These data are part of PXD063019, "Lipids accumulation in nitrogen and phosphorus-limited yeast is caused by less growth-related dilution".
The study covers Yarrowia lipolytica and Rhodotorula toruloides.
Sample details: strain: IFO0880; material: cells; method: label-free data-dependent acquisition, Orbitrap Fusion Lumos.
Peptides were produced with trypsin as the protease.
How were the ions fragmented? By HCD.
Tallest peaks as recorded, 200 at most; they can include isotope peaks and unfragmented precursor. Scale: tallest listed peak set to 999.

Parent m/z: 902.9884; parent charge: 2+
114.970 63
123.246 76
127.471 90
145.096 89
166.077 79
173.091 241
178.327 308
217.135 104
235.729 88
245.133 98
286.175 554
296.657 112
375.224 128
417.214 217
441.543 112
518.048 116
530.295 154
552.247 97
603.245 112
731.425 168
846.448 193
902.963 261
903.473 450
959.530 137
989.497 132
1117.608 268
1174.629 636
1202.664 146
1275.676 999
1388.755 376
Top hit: TALMLTGGTLDGSVIEVK [very strong]
Modified residues: none
Backbone bonds with an ion: 10 of 17
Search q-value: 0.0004
Peaks accounted for: y13 at 1275.68, y12 at 1174.63, b3 at 286.18, y14 at 1388.76, y11 at 1117.61, b2 at 173.09, b4 at 417.21, b9 at 846.45, y7 at 731.43, b5 at 530.30, b10 at 959.53, y3 at 375.22, internal LM-CO at 217.14, internal LM at 245.13, a2 at 145.10